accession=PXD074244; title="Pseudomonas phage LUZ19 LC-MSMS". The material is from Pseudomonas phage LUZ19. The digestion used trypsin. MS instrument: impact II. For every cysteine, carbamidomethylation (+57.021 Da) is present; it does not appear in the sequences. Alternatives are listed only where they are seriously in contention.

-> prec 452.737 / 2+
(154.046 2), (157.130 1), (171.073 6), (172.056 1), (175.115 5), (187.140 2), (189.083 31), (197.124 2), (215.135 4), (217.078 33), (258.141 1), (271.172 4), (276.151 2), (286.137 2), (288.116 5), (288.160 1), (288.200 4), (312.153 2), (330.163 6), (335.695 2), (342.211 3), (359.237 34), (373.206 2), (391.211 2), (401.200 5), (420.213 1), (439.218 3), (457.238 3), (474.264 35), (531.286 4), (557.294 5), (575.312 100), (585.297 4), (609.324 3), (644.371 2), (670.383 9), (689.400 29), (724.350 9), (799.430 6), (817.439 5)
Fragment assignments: {"175.115": "y1 +R", "288.200": "y2 +I", "359.237": "y3 +A", "474.264": "y4 +D", "575.312": "y5 +T", "288.160": "y5^2", "817.439": "y7 +EL", "217.078": "b2 +SE", "330.163": "b3 +L", "271.172": "y2-NH3", "342.211": "y3-NH3", "457.238": "y4-NH3", "557.294": "y5-H2O", "670.383": "y6-H2O", "335.695": "y6-H2O^2", "799.430": "y7-H2O", "312.153": "b3-H2O", "189.083": "a2", "288.116": "int TDA", "401.200": "int LTDA"}
Proposed sequence: SELTDAIR (almost certain)
Modifications: none
Molecular formula: C37H65N11O15
Theoretical neutral mass: 903.4662 Da
Protein: Head-tail connector protein (gp30, A9J7B4)
Position in protein: 77-84
Species: Pseudomonas phage
Neutral mass: 903.459 Da
Residues whose order the peaks leave open: none